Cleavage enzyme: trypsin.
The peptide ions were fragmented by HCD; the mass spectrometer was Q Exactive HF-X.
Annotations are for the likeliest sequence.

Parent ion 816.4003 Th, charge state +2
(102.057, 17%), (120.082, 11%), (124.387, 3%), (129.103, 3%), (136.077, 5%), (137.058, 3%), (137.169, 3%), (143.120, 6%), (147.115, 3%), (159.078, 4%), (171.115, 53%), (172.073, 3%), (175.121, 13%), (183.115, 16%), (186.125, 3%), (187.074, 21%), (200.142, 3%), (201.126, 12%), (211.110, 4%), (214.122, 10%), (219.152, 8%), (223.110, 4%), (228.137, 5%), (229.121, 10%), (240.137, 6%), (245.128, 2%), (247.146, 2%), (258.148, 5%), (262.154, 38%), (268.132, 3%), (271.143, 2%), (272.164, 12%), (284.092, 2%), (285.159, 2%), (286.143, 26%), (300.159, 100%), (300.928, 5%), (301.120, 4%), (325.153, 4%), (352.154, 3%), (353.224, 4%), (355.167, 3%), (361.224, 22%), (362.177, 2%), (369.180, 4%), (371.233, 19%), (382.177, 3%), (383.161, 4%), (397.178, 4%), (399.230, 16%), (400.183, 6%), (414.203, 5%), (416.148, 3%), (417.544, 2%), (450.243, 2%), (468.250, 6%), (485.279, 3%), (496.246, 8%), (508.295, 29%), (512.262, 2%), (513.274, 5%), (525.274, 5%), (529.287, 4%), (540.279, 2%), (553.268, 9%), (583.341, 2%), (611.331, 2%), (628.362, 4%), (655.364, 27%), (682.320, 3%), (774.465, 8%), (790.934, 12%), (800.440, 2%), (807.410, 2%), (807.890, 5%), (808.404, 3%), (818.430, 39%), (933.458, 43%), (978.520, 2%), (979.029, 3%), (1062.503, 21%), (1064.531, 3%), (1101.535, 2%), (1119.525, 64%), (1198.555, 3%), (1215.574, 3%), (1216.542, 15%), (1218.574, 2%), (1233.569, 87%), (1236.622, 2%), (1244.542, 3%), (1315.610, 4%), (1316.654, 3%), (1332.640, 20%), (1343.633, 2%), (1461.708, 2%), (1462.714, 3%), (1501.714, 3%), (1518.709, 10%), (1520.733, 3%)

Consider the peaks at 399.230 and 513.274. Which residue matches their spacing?
Between the peaks lies a gap of 114.044, matching asparagine (N), for which the residue mass is 114.043.

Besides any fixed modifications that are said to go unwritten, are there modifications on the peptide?
No reportable modification.

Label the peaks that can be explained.
| m/z | ion |
|---|---|
| 175.121 | y1 |
| 262.154 | y2 |
| 361.224 | y3 |
| 508.295 | y4 |
| 655.364 | y5 |
| 818.430 | y6 |
| 933.458 | y7 |
| 1062.503 | y8 |
| 1119.525 | y9 |
| 1233.569 | y10 |
| 1332.640 | y11 |
| 1518.709 | y13 |
| 171.115 | b2 |
| 300.159 | b3 |
| 399.230 | b4 |
| 513.274 | b5 |
| 245.128 | y2-17 |
| 1216.542 | y10-17 |
| 1315.610 | y11-17 |
| 496.246 | b5-17 |
| 553.268 | b6-17 |
| 143.120 | a2 |
| 272.164 | a3 |
| 371.233 | a4 |
| 485.279 | a5 |
| 807.890 | prec-17^2 |
| 159.078 | int. GE-28 |
| 172.073 | int. NG |
| 186.125 | int. VN-28 |
| 187.074 | int. GE |
| 201.126 | int. EV-28 |
| 211.110 | int. EV-18 |
| 214.122 | int. VN |
| 219.152 | int. FV-28 |
| 229.121 | int. EV |
| 247.146 | int. FV |
| 268.132 | int. GEV-18 |
| 271.143 | int. VNG |
| 286.143 | int. GEV |
| 301.120 | int. NGE |
| 416.148 | int. NGED |
| 102.057 | immonium E |
| 120.082 | immonium F |
| 136.077 | immonium Y |

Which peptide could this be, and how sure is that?
1. IGEVNGEDYFFVSR | 0.99

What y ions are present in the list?
y1, y2, y3, y4, y5, y6, y7, y8, y9, y10, y11 and y13.

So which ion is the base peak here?
The ion b3 gives the peak at m/z 300.159; it corresponds to the first 3 residues (IGE), charge 1+.